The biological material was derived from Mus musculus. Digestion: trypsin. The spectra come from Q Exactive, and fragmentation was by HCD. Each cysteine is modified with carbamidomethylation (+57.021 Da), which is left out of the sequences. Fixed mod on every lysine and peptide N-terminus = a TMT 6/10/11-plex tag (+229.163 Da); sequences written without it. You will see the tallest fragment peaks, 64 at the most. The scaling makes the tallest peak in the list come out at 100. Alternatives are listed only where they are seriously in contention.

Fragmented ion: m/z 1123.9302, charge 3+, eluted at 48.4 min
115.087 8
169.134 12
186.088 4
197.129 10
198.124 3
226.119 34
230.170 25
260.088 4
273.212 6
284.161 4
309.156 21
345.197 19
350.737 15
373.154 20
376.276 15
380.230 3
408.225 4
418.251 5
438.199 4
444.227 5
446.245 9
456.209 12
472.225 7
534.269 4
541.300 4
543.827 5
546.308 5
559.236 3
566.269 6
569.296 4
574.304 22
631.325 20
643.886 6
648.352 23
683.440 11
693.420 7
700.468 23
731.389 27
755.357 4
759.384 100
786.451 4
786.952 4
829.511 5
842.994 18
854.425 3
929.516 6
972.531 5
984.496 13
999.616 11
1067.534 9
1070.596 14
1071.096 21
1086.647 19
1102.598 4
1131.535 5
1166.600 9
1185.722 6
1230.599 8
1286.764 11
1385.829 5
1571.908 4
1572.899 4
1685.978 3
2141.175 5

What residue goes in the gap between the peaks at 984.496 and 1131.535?
Between the peaks lies a gap of 147.039, matching methionine (M) with oxidation, for which the residue mass is 147.035.

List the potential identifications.
DTQGQPQM[Oxidation]VPVSGDLGEVTVSGLEPARK (99%)

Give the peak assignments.
376.276: y1, 700.468: y4, 350.737: y4^2, 829.511: y5, 999.616: y7, 1086.647: y8, 543.827: y8^2, 1185.722: y9, 1286.764: y10, 643.886: y10^2, 1385.829: y11, 693.420: y11^2, 1571.908: y13, 786.451: y13^2, 842.994: y14^2, 972.531: y17^2, 1070.596: y19^2, 345.197: b1, 446.245: b2, 574.304: b3, 631.325: b4, 759.384: b5, 984.496: b7, 1131.535: b8, 1230.599: b9, 683.440: y4-NH3, 1067.534: b8-CH4SO, 1166.600: b9-CH4SO, 418.251: a2, 546.308: a3, 731.389: a5, 1102.598: precursor-CH4SO^3, 169.134: internal VP-CO, 186.088: internal QG, 197.129: internal VP, 198.124: internal QP-CO, 226.119: internal QP, 260.088: internal SGD, 284.161: internal PVS, 373.154: internal PQM[Oxidation], 456.209: internal PVSGD, 472.225: internal PQM[Oxidation]V, 569.296: internal PVSGDL, 230.170: whole tag, 786.952: y13^2 M+1, 1071.096: y19^2 M+1, 1572.899: y13 M+1

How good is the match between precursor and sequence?
The computed m/z is 1123.9290; the error is therefore +1.1 ppm.

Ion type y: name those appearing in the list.
y1, y4, y5, y7, y8, y9, y10, y11, y13, y14, y17 and y19.